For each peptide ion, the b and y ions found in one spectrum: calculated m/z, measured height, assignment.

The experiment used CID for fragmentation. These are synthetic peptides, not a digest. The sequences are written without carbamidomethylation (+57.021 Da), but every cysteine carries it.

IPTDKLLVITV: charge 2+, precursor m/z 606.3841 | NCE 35
211.14 4 b2
219.13 49 y2
278.16 1 b5^2
312.19 2 b3
332.22 18 y3
391.24 1 b7^2
393.28 1 y7^2
427.22 8 b4
431.29 9 y4
440.78 15 b8^2
450.79 1 y8^2
497.32 26 b9^2
501.32 1 y9^2
544.37 3 y5
547.84 49 b10^2
549.84 92 y10^2
555.31 6 b5
657.45 2 y6
668.40 11 b6
781.48 28 b7
785.55 3 y7
880.55 81 b8
900.58 4 y8
993.63 100 b9
1001.62 19 y9
1094.68 4 b10
1098.68 7 y10

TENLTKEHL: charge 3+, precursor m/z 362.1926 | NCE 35
132.10 17 y1
135.08 1 y2^2
231.10 11 b2
263.65 5 y4^2
269.16 5 y2
314.18 7 y5^2
344.19 43 b6^2
345.14 32 b3
398.20 4 y3
408.71 1 b7^2
427.74 95 y7^2
458.22 4 b4
477.24 73 b8^2
492.26 100 y8^2
526.30 3 y4
559.27 1 b5
627.35 6 y5
740.43 1 y6
816.41 1 b7

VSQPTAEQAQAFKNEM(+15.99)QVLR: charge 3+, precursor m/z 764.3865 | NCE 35
288.20 5 y2
315.17 19 b3
331.69 1 y5^2
387.27 3 y3
396.21 2 y6^2
412.22 4 b4
453.23 6 y7^2
513.27 2 b5
515.33 6 y4
517.28 12 y8^2
584.30 7 b6
590.81 16 y9^2
626.33 23 y10^2
662.37 8 y5
690.36 20 y11^2
713.35 7 b7
725.88 53 y12^2
750.88 6 b14^2
789.91 41 y13^2
791.41 8 y6
815.40 1 b15^2
841.41 3 b8
854.43 100 y14^2
888.91 1 b16^2
889.95 47 y15^2
905.45 10 y7
912.44 2 b9
940.47 50 y16^2
1002.48 1 b18^2
1033.55 13 y8
1040.50 2 b10
1059.02 6 b19^2
1111.54 1 b11
1180.61 1 y9
1251.65 3 y10
1258.61 3 b12
1379.71 1 y11
1386.70 1 b13
1629.79 1 b15

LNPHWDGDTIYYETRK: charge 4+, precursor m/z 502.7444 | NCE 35
147.11 1 y1
152.11 1 y2^2
202.63 1 y3^2
228.13 5 b2
267.16 1 y4^2
287.15 1 y6^3
303.21 1 y2
325.19 1 b3
348.69 1 y5^2
358.53 1 y8^3
382.18 1 b6^2
396.87 1 y9^3
404.26 1 y3
430.22 1 y6^2
454.22 1 y11^3
462.25 1 b4
468.20 1 b8^2
516.24 1 y12^3
518.73 1 b9^2
533.30 1 y4
537.28 1 y8^2
575.27 1 b10^2
594.80 100 y9^2
621.29 1 b15^3
623.31 1 y10^2
632.30 2 y15^3
648.33 1 b5
656.80 1 b11^2
680.82 1 y11^2
696.37 1 y5
738.33 1 b12^2
763.35 1 b6
773.86 3 y12^2
802.85 1 b13^2
820.37 1 b7
842.39 1 y13^2
859.43 1 y6
935.40 1 b8
1036.45 1 b9
1149.53 1 b10
1245.61 1 y10
1312.60 1 b11

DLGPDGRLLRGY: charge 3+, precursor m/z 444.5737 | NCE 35
182.08 1 y1
198.11 1 y3^2
229.12 9 b2
239.10 1 y2
286.14 2 b3
311.19 1 y5^2
356.17 1 b7^2
383.19 1 b4
395.20 1 y3
412.72 1 b8^2
417.75 5 y7^2
475.26 1 y8^2
498.22 1 b5
508.29 1 y4
523.79 9 y9^2
547.31 1 b10^2
552.30 100 y10^2
555.24 1 b6
608.84 1 y11^2
621.37 1 y5
711.34 1 b7

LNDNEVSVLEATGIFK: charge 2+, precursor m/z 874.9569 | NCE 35
294.18 8 y2
343.16 5 b3
407.27 2 y3
457.20 3 b4
464.29 14 y4
489.29 1 y9^2
532.80 1 y10^2
565.33 13 y5
582.34 1 y11^2
586.25 10 b5
636.37 25 y6
685.32 14 b6
703.88 1 y13^2
761.39 1 y14^2
765.41 38 y7
772.35 3 b7
818.41 4 y15^2
878.50 3 y8
977.57 22 y9
984.50 5 b9
1064.60 100 y10
1113.54 5 b10
1163.67 41 y11
1184.58 4 b11
1285.63 3 b12
1292.71 7 y12
1342.65 1 b13
1406.75 6 y13
1455.73 6 b14
1521.78 8 y14
1602.80 2 b15
1635.82 1 y15

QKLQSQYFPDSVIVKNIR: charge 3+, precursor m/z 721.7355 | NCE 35
249.66 1 b4^2
257.16 1 b2
265.67 1 y4^2
288.20 2 y2
293.17 1 b5^2
315.21 3 y5^2
357.20 1 b6^2
370.24 4 b3
402.25 20 y3
421.28 5 y7^2
438.73 2 b7^2
498.30 3 b4
512.27 3 b8^2
522.31 3 y9^2
530.34 34 y4
560.79 1 b9^2
585.34 2 b5
618.31 1 b10^2
629.41 48 y5
644.37 29 y11^2
711.36 41 b12^2
713.39 3 b6
725.91 9 y12^2
742.49 50 y6
767.90 2 b13^2
789.94 12 y13^2
817.43 1 b14^2
841.56 10 y7
876.46 4 b7
881.48 2 b15^2
897.48 41 y15^2
928.59 12 y8
938.50 1 b16^2
954.02 100 y16^2
995.04 1 b17^2
1018.07 1 y17^2
1023.53 5 b8
1043.62 6 y9
1120.58 1 b9
1140.67 35 y10
1235.61 3 b10
1287.74 6 y11
1322.64 1 b11
1421.71 1 b12
1450.81 1 y12
1534.79 1 b13
1578.86 1 y13
1665.90 1 y14

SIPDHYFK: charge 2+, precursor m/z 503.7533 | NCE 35
147.11 1 y1
201.12 6 b2
275.63 1 b5^2
294.18 1 y2
298.18 1 b3
357.17 1 b6^2
403.70 100 y6^2
413.20 1 b4
457.24 1 y3
460.24 1 y7^2
550.26 1 b5
594.30 2 y4
709.33 1 y5
713.33 1 b6
806.38 47 y6
860.39 1 b7